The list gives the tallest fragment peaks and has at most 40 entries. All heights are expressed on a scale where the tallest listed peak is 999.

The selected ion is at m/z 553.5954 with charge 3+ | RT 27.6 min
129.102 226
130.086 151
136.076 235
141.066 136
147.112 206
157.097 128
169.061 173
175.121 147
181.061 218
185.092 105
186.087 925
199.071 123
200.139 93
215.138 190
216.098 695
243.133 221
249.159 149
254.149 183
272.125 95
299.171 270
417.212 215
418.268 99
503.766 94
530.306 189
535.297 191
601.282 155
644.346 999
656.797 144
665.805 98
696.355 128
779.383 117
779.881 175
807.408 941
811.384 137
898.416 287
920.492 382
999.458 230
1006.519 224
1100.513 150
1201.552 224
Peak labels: 147.112 y1+ | 418.268 y3+ | 696.355 y5+ | 811.384 y6+ | 898.416 y7+ | 999.458 y8+ | 1100.513 y9+ | 1201.552 y10+ | 601.282 y10++ | 665.805 y11++ | 216.098 b2+ | 129.102 y1-H2O+ | 130.086 y1-NH3+ | 656.797 y11-H2O++ | 199.071 b2-NH3+ | 136.076 imm Y
Peptide call: SQIETTTSDYDKE(me)K
How sure: 0.85
Elemental formula: C69H111N17O30 | Error: -2.4 ppm | Precursor neutral mass: 1657.764 Da | Residues the ladder does not order: S1-Q2, Y10-D11, K12-E13

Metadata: The sample was sourced from Maribacter sp. MAR_2009_72. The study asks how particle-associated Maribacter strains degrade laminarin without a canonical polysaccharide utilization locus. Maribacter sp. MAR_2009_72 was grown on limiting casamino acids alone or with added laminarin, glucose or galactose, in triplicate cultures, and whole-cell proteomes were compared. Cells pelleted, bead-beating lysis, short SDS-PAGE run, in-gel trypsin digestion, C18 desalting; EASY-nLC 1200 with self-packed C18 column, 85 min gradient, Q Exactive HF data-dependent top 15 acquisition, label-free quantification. Sample details: strain: MAR_2009_72 (DSM 29384); material: cells; medium: HaHa_100V with 0.3 g/L casamino acids; treatment: galactose; dose: 2 g/L; time: harvest at OD600 0.25. The sample was digested using trypsin. Peptides were fragmented with HCD and the spectra were recorded on Q Exactive HF.